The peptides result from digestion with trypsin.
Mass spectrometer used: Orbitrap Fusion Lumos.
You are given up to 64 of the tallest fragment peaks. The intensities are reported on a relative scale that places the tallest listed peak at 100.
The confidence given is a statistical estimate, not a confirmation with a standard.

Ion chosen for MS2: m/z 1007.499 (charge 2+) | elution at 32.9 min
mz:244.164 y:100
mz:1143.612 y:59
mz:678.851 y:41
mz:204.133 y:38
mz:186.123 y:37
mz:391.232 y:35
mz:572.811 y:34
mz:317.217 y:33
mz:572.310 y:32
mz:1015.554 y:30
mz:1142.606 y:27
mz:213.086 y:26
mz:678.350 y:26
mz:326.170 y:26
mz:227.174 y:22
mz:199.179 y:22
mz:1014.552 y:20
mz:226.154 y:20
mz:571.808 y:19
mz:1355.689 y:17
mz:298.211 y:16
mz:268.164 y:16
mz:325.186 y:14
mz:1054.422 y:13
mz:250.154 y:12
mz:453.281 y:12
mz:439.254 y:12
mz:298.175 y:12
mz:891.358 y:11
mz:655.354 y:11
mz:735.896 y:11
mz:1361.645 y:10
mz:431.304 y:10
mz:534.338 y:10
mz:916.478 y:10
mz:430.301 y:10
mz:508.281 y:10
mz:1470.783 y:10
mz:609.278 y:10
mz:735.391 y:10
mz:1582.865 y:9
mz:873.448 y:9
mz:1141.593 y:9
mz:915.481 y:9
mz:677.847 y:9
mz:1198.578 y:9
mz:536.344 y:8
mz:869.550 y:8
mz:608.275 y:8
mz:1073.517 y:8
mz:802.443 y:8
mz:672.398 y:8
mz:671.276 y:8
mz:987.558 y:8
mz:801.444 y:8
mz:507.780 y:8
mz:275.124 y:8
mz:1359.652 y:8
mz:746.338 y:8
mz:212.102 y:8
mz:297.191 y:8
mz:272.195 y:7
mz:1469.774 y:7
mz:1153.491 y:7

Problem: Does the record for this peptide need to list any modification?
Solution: Yes. To report: oxidation on W6.

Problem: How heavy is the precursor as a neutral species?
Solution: The value is 2012.983 Da, the product of (m/z − 1.00728) and 2.

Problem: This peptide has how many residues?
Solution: The peptide has 18 residues.

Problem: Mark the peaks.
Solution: 244.16 y2+ +PK, 391.23 y3+ +F, 873.45 y7+, 1073.52 y9+ +AE, 1359.65 y12+ +ASQ, 268.16 b3+ +GPL, 325.19 b4+ +G, 453.28 b5+ +K, 655.35 b6+ +W[+15.9949], 1198.58 b12+, 1361.65 b13+ +Y, 226.15 y2-H2O+, 250.15 b3-H2O+, 297.19 a4+

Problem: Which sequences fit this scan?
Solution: GPLGKW[+15.9949]ASQAEGYYVFPK
Assignment confidence: 90%

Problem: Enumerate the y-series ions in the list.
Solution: y2, y3, y7, y9 and y12.

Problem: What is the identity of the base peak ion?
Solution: The ion observed at m/z 244.164 is y2+. It represents the last 2 residues (PK), charge 1+.

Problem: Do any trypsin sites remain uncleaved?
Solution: It contains 1, located after K5.

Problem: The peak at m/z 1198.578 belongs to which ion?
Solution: You are looking at b12+ at m/z 1198.578, which corresponds to the first 12 residues (GPLGKWASQAEG), charge 1+.